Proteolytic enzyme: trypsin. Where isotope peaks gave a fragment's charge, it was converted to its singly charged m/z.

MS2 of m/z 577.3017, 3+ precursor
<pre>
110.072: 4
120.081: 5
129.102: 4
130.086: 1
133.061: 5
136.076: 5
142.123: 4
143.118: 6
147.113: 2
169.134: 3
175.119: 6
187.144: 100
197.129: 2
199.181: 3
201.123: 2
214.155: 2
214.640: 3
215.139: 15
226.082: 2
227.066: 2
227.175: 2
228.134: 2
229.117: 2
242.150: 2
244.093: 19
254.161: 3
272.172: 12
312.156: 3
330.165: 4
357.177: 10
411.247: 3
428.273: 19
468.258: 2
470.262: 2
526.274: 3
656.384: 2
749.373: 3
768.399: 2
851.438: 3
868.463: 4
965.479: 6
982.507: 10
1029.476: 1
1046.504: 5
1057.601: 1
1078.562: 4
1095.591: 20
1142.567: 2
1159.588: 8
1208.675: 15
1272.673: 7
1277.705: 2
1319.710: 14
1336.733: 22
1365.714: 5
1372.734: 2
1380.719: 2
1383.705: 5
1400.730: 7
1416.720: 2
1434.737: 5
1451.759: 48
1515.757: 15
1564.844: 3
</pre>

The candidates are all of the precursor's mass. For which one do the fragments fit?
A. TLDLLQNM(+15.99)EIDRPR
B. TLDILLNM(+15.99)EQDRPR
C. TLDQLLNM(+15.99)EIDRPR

TLDQLLNM(+15.99)EIDRPR, choice C. The number of matched b and y ions is 10 for A, 8 for B and 12 for C.

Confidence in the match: almost certain
Peak annotations: 175.12: y1 +R, 272.17: y2 +P, 428.27: y3 +R, 214.64: y3²⁺, 656.38: y5 +ID, 1046.50: y8 +NM(+15.99)E, 1159.59: y9 +L, 1272.67: y10 +L, 1400.73: y11 +Q, 1515.76: y12 +D, 215.14: b2 +TL, 330.17: b3 +D, 254.16: y2-H2O, 411.25: y3-NH3, 526.27: y4-NH3, 768.40: y6-NH3, 868.46: y7-CH4SO, 982.51: y8-CH4SO, 1029.48: y8-NH3, 1095.59: y9-CH4SO, 1142.57: y9-NH3, 1208.68: y10-CH4SO, 1336.73: y11-CH4SO, 1383.71: y11-NH3, 1451.76: y12-CH4SO, 749.37: y12-H2O²⁺, 1564.84: y13-CH4SO, 197.13: b2-H2O, 312.16: b3-H2O, 187.14: a2, 199.18: internal LL-CO, 201.12: internal LD-CO, 214.16: internal QL-CO, 227.18: internal LL, 228.13: internal LN, 229.12: internal LD, 242.15: internal QL, 244.09: internal DQ, 357.18: internal LDQ, 470.26: internal LDQL